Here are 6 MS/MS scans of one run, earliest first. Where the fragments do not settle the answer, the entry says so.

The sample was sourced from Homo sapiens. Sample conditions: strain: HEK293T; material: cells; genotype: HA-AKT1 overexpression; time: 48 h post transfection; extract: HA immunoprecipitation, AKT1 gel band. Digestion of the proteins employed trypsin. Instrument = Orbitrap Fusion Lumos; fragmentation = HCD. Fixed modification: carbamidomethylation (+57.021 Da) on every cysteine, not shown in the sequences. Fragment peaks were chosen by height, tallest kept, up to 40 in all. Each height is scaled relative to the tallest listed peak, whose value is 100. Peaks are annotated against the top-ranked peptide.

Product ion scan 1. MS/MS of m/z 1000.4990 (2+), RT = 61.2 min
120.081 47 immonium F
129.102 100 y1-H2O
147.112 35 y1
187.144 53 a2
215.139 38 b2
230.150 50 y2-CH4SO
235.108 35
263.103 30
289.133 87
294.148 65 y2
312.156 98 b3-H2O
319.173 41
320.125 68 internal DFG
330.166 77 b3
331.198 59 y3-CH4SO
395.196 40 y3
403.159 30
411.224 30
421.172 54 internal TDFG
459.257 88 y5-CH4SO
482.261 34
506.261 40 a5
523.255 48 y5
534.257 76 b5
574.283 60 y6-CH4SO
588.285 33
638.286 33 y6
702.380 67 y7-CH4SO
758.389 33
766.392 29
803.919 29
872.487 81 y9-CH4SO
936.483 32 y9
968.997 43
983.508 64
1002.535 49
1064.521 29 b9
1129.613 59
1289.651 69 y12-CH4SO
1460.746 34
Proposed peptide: ITDFGLCKEGIKDGATM(ox)K, confident
Modifications: oxidation on M17 | Theoretical neutral mass: 1998.9754 Da | From protein: RAC-alpha serine/threonine-protein kinase (AKT1, P31749) | Residues whose order the peaks leave open: I1-T2, F4-G5, L6-E9, G10-K12, G14-A15

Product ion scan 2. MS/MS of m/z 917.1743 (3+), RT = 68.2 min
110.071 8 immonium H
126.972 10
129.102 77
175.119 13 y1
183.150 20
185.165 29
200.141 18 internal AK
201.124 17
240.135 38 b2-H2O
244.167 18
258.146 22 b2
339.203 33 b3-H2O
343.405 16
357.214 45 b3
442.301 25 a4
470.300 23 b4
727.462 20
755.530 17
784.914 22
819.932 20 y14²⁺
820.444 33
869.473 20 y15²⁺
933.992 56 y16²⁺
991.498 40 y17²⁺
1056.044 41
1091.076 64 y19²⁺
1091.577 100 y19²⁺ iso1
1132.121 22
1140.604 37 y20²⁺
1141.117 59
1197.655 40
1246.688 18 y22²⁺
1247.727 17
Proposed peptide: KEVIVAKDEVAHTLTENRVLQNSR, probable
Modifications: none | Theoretical neutral mass: 2748.4882 Da | From protein: RAC-alpha serine/threonine-protein kinase (AKT1, P31749) | Residues whose order the peaks leave open: K1-E2, A6-K7, A11-S23

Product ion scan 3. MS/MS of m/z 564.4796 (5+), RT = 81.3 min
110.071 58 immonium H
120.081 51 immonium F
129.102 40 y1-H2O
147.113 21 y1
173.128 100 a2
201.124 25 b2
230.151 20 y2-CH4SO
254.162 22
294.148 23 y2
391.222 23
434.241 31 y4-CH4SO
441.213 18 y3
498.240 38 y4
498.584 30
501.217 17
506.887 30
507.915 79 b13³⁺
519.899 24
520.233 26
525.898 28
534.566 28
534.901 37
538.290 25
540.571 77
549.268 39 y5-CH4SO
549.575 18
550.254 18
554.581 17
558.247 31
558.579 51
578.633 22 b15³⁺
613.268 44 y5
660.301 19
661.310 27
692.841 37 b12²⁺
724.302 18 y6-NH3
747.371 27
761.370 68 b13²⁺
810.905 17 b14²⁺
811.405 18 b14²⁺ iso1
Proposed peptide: TVNKVCFHPTEAHVLLSGSQDGFM(ox)K, probable
Modifications: oxidation on M24 | Theoretical neutral mass: 2817.3578 Da | From protein: GATOR2 complex protein WDR24 (WDR24, Q96S15) | Residues whose order the peaks leave open: T1-V2, N3-A12, L16-Q20

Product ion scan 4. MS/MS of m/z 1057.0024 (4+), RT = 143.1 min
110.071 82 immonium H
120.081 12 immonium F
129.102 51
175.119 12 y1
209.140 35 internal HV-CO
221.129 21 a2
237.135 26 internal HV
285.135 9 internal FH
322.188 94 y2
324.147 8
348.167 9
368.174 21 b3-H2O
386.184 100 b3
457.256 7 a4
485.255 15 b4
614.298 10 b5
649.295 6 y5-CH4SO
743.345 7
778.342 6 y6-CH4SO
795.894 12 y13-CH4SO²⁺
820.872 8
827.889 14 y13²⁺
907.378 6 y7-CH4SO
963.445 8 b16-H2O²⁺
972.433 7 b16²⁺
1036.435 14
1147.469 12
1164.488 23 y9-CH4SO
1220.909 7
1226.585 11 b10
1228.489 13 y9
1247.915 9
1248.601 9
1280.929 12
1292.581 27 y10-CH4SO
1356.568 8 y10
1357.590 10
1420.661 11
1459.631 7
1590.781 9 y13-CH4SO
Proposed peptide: TFHVETPEEREEWTTAIQTVADGLKKQEEEEM(ox)DFR, probable
Modifications: oxidation on M32 | Theoretical neutral mass: 4223.9593 Da | From protein: RAC-alpha serine/threonine-protein kinase (AKT1, P31749) | Residues whose order the peaks leave open: T1-H3, T6-R10, E11-A16, I17-D22, G23-K25, Q27-D33

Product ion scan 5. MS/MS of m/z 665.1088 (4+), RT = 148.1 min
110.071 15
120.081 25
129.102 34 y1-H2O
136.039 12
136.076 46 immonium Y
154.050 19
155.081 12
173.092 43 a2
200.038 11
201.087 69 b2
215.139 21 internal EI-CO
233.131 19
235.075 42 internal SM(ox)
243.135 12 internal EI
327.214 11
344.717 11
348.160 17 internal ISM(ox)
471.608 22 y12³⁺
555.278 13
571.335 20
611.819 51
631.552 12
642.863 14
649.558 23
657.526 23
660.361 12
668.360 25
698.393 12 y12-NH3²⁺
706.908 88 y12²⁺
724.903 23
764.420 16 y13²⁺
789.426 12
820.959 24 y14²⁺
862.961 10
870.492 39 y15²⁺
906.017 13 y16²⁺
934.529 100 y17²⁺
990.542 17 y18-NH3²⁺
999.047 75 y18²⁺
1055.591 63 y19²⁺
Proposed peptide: AEISM(ox)LEGAVLDIRYGVSRIAYSK, probable
Modifications: oxidation on M5 | Theoretical neutral mass: 2656.3894 Da | From protein: Glutathione S-transferase class-mu 26 kDa isozyme (P08515) | Residues whose order the peaks leave open: A1-E2, I3-M5, I13-K24

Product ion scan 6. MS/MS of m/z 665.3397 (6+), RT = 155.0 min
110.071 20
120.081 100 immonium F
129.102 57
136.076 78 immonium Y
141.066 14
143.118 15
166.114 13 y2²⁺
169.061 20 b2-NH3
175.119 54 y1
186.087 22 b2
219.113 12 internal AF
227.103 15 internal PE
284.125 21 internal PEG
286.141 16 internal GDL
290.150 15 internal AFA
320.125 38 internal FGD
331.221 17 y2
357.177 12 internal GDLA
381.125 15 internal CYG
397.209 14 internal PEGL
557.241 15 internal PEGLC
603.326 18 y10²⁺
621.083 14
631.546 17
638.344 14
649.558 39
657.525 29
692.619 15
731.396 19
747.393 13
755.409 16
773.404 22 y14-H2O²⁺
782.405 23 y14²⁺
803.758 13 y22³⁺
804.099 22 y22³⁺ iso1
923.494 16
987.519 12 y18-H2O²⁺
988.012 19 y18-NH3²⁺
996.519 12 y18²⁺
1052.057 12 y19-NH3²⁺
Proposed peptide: ANPEGLCYGLFGDLAFAAKESLVAAESGRKPYTGDRR, possible